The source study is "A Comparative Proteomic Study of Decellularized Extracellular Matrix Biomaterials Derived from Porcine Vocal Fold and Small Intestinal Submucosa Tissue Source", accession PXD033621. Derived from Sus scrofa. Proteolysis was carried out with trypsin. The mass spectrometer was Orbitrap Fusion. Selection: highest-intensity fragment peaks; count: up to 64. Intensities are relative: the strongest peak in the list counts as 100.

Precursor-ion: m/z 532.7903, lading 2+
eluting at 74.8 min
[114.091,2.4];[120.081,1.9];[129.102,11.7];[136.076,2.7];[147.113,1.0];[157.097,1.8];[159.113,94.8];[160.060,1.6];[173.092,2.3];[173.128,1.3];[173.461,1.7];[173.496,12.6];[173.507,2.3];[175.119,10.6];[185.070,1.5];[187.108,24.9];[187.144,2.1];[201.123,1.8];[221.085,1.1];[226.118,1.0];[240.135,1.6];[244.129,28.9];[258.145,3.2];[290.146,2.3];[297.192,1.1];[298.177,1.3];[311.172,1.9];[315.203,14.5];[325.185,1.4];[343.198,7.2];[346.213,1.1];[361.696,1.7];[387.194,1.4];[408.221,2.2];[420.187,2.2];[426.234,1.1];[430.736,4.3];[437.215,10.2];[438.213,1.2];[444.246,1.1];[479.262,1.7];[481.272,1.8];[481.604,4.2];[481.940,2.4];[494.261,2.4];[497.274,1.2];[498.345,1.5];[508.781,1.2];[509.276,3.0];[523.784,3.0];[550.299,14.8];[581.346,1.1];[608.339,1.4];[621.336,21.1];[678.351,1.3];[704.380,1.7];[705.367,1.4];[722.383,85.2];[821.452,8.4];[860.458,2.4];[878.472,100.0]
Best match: SVGVTALFDR
Match confidence: 99%
Modifications: none
Theoretical neutral mass: 1063.5662 Da
Precursor mass error: -0.2 ppm
Bond coverage: 8 of 9
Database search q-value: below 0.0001
Order not shown by the fragments: S1-V2
Matched peaks:
[114.091,2.4] (none);[120.081,1.9] (imm(F));[129.102,11.7] (int(VG-CO));[136.076,2.7] (none);[147.113,1.0] (none);[157.097,1.8] (int(VG));[159.113,94.8] (a2);[160.060,1.6] (none);[173.092,2.3] (int(TA));[173.128,1.3] (int(VT-CO));[173.461,1.7] (none);[173.496,12.6] (none);[173.507,2.3] (none);[175.119,10.6] (y1);[185.070,1.5] (none);[187.108,24.9] (b2);[187.144,2.1] (none);[201.123,1.8] (int(VT));[221.085,1.1] (none);[226.118,1.0] (b3-H2O);[240.135,1.6] (int(GVT-H2O));[244.129,28.9] (b3);[258.145,3.2] (int(GVT));[290.146,2.3] (y2);[297.192,1.1] (none);[298.177,1.3] (none);[311.172,1.9] (y5²⁺);[315.203,14.5] (a4);[325.185,1.4] (b4-H2O);[343.198,7.2] (b4);[346.213,1.1] (none);[361.696,1.7] (y6²⁺);[387.194,1.4] (none);[408.221,2.2] (none);[420.187,2.2] (y3-NH3);[426.234,1.1] (b5-H2O);[430.736,4.3] (y8-H2O²⁺);[437.215,10.2] (y3);[438.213,1.2] (none);[444.246,1.1] (b5);[479.262,1.7] (none);[481.272,1.8] (none);[481.604,4.2] (none);[481.940,2.4] (none);[494.261,2.4] (none);[497.274,1.2] (b6-H2O);[498.345,1.5] (none);[508.781,1.2] (none);[509.276,3.0] (none);[523.784,3.0] (p-H2O²⁺);[550.299,14.8] (y4);[581.346,1.1] (none);[608.339,1.4] (none);[621.336,21.1] (y5);[678.351,1.3] (none);[704.380,1.7] (none);[705.367,1.4] (none);[722.383,85.2] (y6);[821.452,8.4] (y7);[860.458,2.4] (y8-H2O);[878.472,100.0] (y8)